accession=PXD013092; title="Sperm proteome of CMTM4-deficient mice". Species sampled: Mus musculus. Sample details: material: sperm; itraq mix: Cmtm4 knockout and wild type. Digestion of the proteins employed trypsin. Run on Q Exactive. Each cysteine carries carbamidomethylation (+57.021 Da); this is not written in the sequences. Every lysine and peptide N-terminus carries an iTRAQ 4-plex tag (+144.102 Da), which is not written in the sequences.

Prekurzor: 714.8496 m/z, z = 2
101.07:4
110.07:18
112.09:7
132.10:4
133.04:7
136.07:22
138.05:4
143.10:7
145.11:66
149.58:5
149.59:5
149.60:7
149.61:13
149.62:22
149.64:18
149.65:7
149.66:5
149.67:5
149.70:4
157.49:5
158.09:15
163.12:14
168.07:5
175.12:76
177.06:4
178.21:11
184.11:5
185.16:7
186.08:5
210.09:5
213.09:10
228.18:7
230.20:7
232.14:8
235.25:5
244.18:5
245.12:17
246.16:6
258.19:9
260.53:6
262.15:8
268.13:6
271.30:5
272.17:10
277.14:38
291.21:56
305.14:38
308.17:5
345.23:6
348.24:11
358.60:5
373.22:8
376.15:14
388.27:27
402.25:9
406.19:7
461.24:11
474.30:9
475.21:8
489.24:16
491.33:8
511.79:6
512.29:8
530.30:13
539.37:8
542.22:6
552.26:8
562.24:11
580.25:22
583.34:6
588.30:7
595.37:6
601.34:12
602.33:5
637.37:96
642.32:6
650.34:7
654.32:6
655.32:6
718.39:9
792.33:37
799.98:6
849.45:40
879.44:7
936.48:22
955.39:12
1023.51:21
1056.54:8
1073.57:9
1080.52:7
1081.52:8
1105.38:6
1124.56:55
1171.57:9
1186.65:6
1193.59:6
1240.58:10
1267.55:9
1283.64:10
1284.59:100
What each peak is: 112.09 R-17 immonium; 133.04 C(cam) immonium; 136.07 Y immonium; 145.11 intact tag; 158.09 y1-17; 175.12 y1; 245.12 y2-17; 262.15 y2; 277.14 a1; 305.14 b1; 376.15 int(PDY); 406.19 b2; 474.30 y4; 475.21 b3-18; 489.24 int(PDYL); 552.26 a4; 562.24 b4-18; 580.25 b4; 588.30 int(PDYLV); 637.37 y5; 792.33 b6; 849.45 y7; 936.48 y8; 955.39 b7; 1023.51 y9; 1124.56 y10
Call: CTSSPDYLVSR
Reliability: 0.99
Cleavages seen: 8 of 10 | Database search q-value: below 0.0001 | Taxon: Mus musculus | Precursor neutral mass: 1427.685 Da | Stretches of unproven order: P5-D6, L8-V9